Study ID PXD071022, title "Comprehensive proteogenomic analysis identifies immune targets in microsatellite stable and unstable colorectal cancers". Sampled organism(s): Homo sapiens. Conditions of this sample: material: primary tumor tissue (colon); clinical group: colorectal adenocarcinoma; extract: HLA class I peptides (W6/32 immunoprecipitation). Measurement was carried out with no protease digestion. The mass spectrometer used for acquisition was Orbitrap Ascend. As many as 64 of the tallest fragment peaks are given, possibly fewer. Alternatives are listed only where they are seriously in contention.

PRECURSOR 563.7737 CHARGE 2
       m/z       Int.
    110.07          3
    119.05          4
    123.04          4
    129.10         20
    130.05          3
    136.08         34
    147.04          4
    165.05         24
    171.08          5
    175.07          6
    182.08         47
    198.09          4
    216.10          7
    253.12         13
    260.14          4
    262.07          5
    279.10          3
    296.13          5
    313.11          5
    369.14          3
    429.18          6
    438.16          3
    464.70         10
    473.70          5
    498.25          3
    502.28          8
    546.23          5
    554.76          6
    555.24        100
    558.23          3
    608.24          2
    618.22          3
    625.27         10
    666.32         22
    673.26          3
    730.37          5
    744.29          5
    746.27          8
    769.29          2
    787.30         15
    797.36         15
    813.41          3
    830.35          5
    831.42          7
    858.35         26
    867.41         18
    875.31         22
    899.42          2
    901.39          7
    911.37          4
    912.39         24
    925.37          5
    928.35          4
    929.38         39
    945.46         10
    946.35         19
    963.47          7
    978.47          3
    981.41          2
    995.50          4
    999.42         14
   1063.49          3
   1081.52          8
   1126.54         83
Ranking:
#1 MKKNPMTNY (firm)
Chemical formula: C48H79N13O14S2
Calculated monoisotopic mass: 1125.5311 Da
Explained intensity: 34%
Backbone bonds with an ion: 6 of 8
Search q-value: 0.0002
Neutral mass: 1125.533 Da
Residues whose order the peaks leave open: K3-N4, P5-M6
Identified fragments: immonium Y (136.08) | y1 (182.08) | b2 (260.14) | y2-NH3 (279.10) | y2 (296.13) | y8++ (498.25) | b4 (502.28) | prec-H2O++ (554.76) | y5-NH3 (608.24) | y5 (625.27) | b6 (730.37) | b7-H2O (813.41) | b7 (831.42) | y7 (867.41) | b8 (945.46) | y8-NH3 (978.47) | y8 (995.50) | prec (1126.54)
Apparently also in the isolation window: DSDYHQEAY, charge 2, m/z 564.22; its peaks: y2 (253.12) | b5 (618.22) | b6 (746.27) | b7 (875.31) | y7 (925.37)